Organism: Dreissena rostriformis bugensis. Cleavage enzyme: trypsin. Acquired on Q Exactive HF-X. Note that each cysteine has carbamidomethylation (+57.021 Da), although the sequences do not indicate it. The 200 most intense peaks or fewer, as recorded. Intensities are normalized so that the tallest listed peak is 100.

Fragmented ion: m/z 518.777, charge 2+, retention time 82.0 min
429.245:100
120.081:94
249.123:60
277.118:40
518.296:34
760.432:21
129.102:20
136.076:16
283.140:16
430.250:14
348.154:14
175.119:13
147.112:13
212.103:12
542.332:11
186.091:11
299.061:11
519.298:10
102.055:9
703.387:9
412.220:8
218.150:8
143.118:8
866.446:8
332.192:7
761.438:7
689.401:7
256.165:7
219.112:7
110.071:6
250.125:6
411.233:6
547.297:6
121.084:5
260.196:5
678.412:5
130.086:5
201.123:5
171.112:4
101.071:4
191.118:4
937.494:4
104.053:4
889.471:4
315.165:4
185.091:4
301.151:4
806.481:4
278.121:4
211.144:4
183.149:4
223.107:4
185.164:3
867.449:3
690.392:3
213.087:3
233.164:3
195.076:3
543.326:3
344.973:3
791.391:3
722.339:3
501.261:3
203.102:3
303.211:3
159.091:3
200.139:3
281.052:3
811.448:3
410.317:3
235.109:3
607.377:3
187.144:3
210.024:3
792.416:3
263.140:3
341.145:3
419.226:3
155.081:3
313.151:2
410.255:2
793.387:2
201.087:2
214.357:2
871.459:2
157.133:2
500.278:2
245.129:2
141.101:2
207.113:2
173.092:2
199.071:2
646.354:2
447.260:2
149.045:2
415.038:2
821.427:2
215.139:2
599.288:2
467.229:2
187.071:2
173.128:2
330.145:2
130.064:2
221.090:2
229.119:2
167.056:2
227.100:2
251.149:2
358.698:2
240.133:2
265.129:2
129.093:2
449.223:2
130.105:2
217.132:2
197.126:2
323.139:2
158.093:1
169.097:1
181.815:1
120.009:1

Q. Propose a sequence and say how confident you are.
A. FEAFIPNAK (99%)

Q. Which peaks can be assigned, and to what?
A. imm. E = 102.055, imm. F = 120.081, imm. F 13C = 121.084, y1-H2O = 129.102, y1-NH3 = 130.086, y1-H2O 13C = 130.105, y1 = 147.112, EA-CO internal = 173.092, IP-CO internal = 183.149, AF-CO internal = 191.118, y2-H2O = 200.139, EA internal = 201.087, y2-NH3 = 201.123, IP internal = 211.144, PN internal = 212.103, y2 = 218.150, AF internal = 219.112, a2 = 249.123, a2 13C = 250.125, b2 = 277.118, b2 13C = 278.121, PNA internal = 283.140, y3-NH3 = 315.165, b3-H2O = 330.145, y3 = 332.192, b3 = 348.154, y4-H2O = 411.233, y4-NH3 = 412.220, y4 = 429.245, y4 13C = 430.250, y5 = 542.332, y6 = 689.401, y7 = 760.432, y7 13C = 761.438, y8-H2O = 871.459, y8 = 889.471

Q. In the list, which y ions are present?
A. y1, y2, y3, y4, y5, y6, y7 and y8.

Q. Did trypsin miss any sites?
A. The peptide contains none.

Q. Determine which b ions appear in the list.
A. b2 and b3.